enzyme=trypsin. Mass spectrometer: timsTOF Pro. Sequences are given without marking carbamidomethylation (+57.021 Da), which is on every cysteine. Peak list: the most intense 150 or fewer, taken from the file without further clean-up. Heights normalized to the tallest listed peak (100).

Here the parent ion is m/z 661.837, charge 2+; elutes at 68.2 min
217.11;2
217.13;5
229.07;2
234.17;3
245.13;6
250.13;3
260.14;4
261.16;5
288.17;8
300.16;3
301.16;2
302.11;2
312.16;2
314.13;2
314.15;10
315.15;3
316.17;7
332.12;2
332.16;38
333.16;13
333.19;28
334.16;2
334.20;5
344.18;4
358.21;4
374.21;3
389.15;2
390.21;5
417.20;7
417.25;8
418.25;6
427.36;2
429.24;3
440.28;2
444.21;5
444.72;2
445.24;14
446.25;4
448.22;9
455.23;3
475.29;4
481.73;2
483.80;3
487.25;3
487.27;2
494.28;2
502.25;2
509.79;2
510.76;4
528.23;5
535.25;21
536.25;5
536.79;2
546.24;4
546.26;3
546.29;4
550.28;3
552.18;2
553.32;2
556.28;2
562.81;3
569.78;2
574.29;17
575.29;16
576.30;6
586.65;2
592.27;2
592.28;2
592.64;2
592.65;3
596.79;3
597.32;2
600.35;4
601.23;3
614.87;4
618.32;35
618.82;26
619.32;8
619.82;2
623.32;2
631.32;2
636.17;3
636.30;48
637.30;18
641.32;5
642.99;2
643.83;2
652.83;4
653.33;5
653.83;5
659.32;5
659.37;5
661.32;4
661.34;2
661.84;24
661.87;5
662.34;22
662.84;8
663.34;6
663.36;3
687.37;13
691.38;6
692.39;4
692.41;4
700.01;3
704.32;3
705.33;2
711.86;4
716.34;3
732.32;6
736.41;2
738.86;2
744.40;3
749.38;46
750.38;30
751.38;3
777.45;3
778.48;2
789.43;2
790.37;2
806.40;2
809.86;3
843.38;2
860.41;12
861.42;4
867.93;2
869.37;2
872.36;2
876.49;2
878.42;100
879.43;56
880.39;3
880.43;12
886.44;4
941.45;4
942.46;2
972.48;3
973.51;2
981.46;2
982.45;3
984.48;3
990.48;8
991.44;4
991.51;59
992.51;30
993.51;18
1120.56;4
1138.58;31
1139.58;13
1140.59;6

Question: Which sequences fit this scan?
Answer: SPFIEITSDWK
Match confidence: 99%
Not ruled out: none

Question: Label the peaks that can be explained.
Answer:
261.16,int. FI
302.11,int. DW
314.15,b(3)-H2O
315.15,b(3)-H2O 13C
316.17,y(2)-NH3
332.16,b(3)
333.16,b(3) 13C
333.19,y(2)
334.20,y(2) 13C
358.21,int. PFI
417.20,int. ITSD
417.25,a(4)
445.24,b(4)
446.25,b(4) 13C
448.22,y(3)
487.25,y(8)-H2O²⁺
535.25,y(4)
536.25,y(4) 13C
546.29,a(5)
556.28,b(5)-H2O
574.29,b(5)
618.32,y(10)²⁺
618.82,y(10)²⁺ 13C
619.32,y(10)²⁺ 13C2
619.82,y(10)²⁺ 13C3
636.30,y(5)
637.30,y(5) 13C
652.83,precursor-H2O²⁺
653.33,precursor-H2O²⁺ 13C
653.83,precursor-H2O²⁺ 13C2
659.37,a(6)
661.84,precursor²⁺
662.34,precursor²⁺ 13C
662.84,precursor²⁺ 13C2
663.34,precursor²⁺ 13C3
687.37,b(6)
749.38,y(6)
750.38,y(6) 13C
751.38,y(6) 13C2
860.41,y(7)-H2O
861.42,y(7)-H2O 13C
878.42,y(7)
879.43,y(7) 13C
880.43,y(7) 13C2
973.51,y(8)-H2O
990.48,b(9)
991.51,y(8)
992.51,y(8) 13C
993.51,y(8) 13C2
1120.56,y(9)-H2O
1138.58,y(9)
1139.58,y(9) 13C